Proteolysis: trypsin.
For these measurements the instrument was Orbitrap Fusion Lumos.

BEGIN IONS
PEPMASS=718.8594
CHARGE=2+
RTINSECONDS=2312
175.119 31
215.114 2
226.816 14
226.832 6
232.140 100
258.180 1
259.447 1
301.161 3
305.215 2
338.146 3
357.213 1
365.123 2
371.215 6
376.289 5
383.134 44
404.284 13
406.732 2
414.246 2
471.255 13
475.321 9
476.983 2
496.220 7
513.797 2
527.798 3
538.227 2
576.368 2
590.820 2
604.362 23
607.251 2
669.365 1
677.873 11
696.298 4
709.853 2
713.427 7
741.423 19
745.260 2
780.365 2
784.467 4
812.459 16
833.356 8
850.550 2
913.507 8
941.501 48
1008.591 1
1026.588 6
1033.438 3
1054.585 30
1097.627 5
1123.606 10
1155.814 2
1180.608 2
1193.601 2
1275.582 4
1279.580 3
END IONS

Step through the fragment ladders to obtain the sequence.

The precursor, m/z 718.8594 with charge state 2+, has neutral mass 1435.704 Da.

y ions: C-terminus first, starting mass water plus a proton (19.018):
y1 175.119: +156.101 = R
y2 232.140: +57.021 = G
y3 383.134: +150.994 = C(+47.98)
y4 496.220: +113.086 = L/I
y6 696.298: +200.078 = a mass that would fit A + E
y7 833.356: +137.058 = H
y9 1033.438: +200.082 = a mass that would fit A + E
Subtract the last y ion from the whole peptide (MH+): 403.27 = V with the terminal +304.21

In the b series, reading runs from the N-terminus and begins at a proton (1.007):
b1 404.284: +403.277 = V with the terminal +304.21
b2 475.321: +71.037 = A
b3 604.362: +129.041 = E
b4 741.423: +137.061 = H
b5 812.459: +71.036 = A
b6 941.501: +129.042 = E
b7 1054.585: +113.084 = L/I
Spacing between the final b ion and MH+ minus water: 364.12 = an unresolved gap

The peptide in the match is [TMTpro]-VAEHAEIC[Trioxidation]GR, at 1435.705 Da by calculation. The steps do not tell L from I, so the letters chosen there are not shown by the ladders.

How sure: good, 90%
Fragment matches:
ion	m/z
y1	175.119
y2	232.140
y3	383.134
y4	496.220
y6	696.298
y7	833.356
y9	1033.438
b1	404.284
b2	475.321
b3	604.362
b4	741.423
b5	812.459
b5 2+	406.732
b6	941.501
b6 2+	471.255
b7	1054.585
b7 2+	527.798
y2-NH3	215.114
y3-H2O	365.123
y5-H2O	607.251
a1	376.289
a3	576.368
a4	713.427
a5	784.467
a6	913.507
a7	1026.588
parent-H2O 2+	709.853
internal AEH	338.146
tag ion	305.215